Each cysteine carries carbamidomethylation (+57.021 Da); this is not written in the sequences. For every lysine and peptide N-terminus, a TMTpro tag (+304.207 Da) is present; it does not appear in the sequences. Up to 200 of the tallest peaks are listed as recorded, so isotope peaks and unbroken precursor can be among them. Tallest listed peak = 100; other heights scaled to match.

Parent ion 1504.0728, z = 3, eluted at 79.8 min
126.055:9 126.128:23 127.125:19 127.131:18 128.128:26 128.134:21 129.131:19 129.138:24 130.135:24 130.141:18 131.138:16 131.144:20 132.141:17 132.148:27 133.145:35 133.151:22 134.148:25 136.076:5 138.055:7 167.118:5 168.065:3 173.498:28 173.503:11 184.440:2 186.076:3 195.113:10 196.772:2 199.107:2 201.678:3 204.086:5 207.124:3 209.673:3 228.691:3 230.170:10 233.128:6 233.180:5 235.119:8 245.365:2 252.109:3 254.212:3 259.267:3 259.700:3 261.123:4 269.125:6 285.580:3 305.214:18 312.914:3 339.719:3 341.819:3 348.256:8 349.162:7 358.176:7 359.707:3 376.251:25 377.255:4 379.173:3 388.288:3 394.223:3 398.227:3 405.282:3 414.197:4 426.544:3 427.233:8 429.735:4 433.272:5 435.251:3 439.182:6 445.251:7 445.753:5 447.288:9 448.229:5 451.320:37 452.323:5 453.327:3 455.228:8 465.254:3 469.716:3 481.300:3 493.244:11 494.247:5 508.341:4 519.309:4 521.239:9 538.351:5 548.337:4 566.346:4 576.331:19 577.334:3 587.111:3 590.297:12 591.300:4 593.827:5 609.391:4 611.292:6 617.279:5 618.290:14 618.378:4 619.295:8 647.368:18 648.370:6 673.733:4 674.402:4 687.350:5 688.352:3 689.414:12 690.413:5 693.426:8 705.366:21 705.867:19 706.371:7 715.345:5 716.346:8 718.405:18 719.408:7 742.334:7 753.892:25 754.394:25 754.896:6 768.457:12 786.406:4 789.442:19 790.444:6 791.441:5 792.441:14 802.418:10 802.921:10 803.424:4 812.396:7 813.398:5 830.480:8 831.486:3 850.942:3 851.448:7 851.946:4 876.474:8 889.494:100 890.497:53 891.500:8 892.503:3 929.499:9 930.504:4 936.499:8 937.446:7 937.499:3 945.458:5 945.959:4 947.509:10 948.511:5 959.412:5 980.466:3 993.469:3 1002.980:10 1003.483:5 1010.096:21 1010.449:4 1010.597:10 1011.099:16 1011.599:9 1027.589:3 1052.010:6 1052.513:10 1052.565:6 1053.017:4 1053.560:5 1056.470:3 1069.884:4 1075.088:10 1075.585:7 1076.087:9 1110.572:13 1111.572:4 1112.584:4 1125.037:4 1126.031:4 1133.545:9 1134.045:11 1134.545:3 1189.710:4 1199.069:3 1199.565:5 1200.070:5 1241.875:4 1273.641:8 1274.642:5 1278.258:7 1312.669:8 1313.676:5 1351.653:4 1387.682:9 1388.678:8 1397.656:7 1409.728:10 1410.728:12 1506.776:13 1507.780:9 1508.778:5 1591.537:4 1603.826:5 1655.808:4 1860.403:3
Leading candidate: AAEAAASAYYNPGNPHNVYMPTSQPPPPPYYPPEDK
Match probability: 0.99
Other possibilities: none close
PTMs: only the fixed ones
Molecular formula: C194[13C]14H299N45[15N]4O61S
Calculated monoisotopic mass: 4509.1873 Da
Precursor mass error: +2.1 ppm
Intensity explained: 72%
Bond coverage: 26 of 35
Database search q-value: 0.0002
Protein match: WW domain-binding protein 2 (Wbp2, Q8R478)
Position in protein: 224-259
Measured neutral mass: 4509.197 Da
Stretches of unproven order: P12-N14, P15-H16, N17-V18, P21-Q24, P29-Y30, P33-E34
Labelled peaks: 451.32 [y1] | 566.35 [y2] | 792.44 [y4] | 889.49 [y5] | 445.25 [y5²⁺] | 1052.57 [y6] | 1312.67 [y8] | 1409.73 [y9] | 705.37 [y9²⁺] | 1506.78 [y10] | 753.89 [y10²⁺] | 1603.83 [y11] | 802.42 [y11²⁺] | 850.94 [y12²⁺] | 376.25 [b1] | 447.29 [b2] | 576.33 [b3] | 647.37 [b4] | 718.41 [b5] | 789.44 [b6] | 876.47 [b7] | 947.51 [b8] | 1110.57 [b9] | 1273.64 [b10] | 1387.68 [b11] | 1655.81 [b14] | 945.46 [b16²⁺] | 1052.01 [b18²⁺] | 1133.55 [b19²⁺] | 1199.07 [b20²⁺] | 929.50 [b8-H2O] | 993.47 [b17-H2O²⁺] | 1125.04 [b19-NH3²⁺] | 348.26 [a1] | 548.34 [a3] | 690.41 [a5] | 167.12 [int(PP-CO)] | 195.11 [int(PP)] | 199.11 [int(PT)] | 207.12 [int(PH-CO)] | 233.13 [int(PY-CO)] | 235.12 [int(PH)] | 252.11 [int(HN)] | 261.12 [int(PY)] | 269.13 [int(NPG)] | 349.16 [int(NPH)] | 358.18 [int(PPY)] | 414.20 [int(PTSQ)] | 439.18 [int(PPED)] | 448.23 [int(PHNV)] | 455.23 [int(PPPY)] | 521.24 [int(PPYY)] | 611.29 [int(PHNVY)] | 617.28 [int(PGNPHN)] | 618.29 [int(PPPYY)] | 715.35 [int(PPPPYY)] | 742.33 [int(PHNVYM)] | 136.08 [Y immonium] | 305.21 [whole tag] | 126.13 [tag reporter] | 127.13 [tag reporter] | 127.13 [tag reporter] | 128.13 [tag reporter] | 128.13 [tag reporter] | 129.13 [tag reporter] | 129.14 [tag reporter] | 130.14 [tag reporter] | 130.14 [tag reporter] | 131.14 [tag reporter] | 131.14 [tag reporter] | 132.14 [tag reporter] | 132.15 [tag reporter] | 133.15 [tag reporter] | 133.15 [tag reporter] | 134.15 [tag reporter] | 377.26 [b1 13C] | 445.75 [y5²⁺ 13C] | 452.32 [y1 13C] | 577.33 [b3 13C] | 619.30 [int(PPPYY) 13C] | 648.37 [b4 13C] | 705.87 [y9²⁺ 13C] | 706.37 [y9²⁺ 13C2] | 719.41 [b5 13C] | 754.39 [y10²⁺ 13C] | 754.90 [y10²⁺ 13C2] | 790.44 [b6 13C] | 791.44 [b6 13C2] | 802.92 [y11²⁺ 13C] | 803.42 [y11²⁺ 13C2] | 890.50 [y5 13C] | 891.50 [y5 13C2] | 892.50 [y5 13C3] | 930.50 [b8-H2O 13C] | 945.96 [b16²⁺ 13C] | 948.51 [b8 13C] | 1052.51 [b18²⁺ 13C] | 1053.02 [b18²⁺ 13C2] | 1053.56 [y6 13C] | 1111.57 [b9 13C] | 1112.58 [b9 13C2] | 1134.05 [b19²⁺ 13C] | 1134.55 [b19²⁺ 13C2] | 1199.57 [b20²⁺ 13C] | 1200.07 [b20²⁺ 13C2] | 1274.64 [b10 13C] | 1313.68 [y8 13C] | 1388.68 [b11 13C] | 1410.73 [y9 13C] | 1507.78 [y10 13C] | 1508.78 [y10 13C2]

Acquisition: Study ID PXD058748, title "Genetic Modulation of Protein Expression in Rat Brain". The sample was obtained from Rattus norvegicus. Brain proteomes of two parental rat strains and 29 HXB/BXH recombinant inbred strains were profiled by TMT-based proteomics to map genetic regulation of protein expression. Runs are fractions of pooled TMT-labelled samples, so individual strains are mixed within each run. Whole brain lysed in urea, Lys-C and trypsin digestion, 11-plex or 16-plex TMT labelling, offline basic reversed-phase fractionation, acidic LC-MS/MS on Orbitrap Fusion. Experimental condition: material: whole brain. The sample was digested using trypsin. The mass spectrometer used was Orbitrap Fusion, with HCD as the fragmentation method.